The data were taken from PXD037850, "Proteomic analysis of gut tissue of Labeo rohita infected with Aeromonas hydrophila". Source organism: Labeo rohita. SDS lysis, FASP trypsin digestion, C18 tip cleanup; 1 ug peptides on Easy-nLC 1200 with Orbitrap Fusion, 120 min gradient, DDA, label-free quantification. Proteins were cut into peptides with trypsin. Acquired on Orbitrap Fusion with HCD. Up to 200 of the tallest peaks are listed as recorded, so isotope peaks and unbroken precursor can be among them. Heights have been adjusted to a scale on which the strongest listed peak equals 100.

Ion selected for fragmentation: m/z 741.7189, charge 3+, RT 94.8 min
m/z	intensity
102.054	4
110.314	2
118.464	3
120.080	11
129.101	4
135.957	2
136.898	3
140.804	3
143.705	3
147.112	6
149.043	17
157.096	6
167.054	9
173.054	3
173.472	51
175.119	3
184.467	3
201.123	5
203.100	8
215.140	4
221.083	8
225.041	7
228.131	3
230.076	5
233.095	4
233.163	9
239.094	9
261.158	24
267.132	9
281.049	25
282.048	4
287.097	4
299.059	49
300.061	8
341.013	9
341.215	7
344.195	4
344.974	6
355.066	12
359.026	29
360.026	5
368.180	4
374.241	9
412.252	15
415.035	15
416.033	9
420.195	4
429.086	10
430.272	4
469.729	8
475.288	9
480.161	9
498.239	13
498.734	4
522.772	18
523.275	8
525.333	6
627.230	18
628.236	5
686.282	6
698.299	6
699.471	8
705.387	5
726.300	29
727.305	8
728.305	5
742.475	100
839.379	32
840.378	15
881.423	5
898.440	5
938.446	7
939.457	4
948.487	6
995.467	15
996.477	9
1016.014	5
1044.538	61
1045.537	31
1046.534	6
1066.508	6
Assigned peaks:
147.11,y1
1044.54,y9
522.77,y9^2+
480.16,b4
627.23,b5
726.30,b6
839.38,b7
420.20,b7^2+
938.45,b8
469.73,b8^2+
995.47,b9
498.24,b9^2+
1066.51,b10
129.10,y1-H2O
698.30,a6
228.13,int VGA
341.22,int LVGA
686.28,int PSSNNW
120.08,F immonium
523.28,y9^2+ isotope
628.24,b5 isotope
727.31,b6 isotope
728.31,b6 2nd isotope
840.38,b7 isotope
939.46,b8 isotope
996.48,b9 isotope
1045.54,y9 isotope
1046.53,y9 2nd isotope
Best match: C[+57.0215]HQ[-17.0265]AFVLVGAIPSSNNWIVK
Assignment confidence: 0.40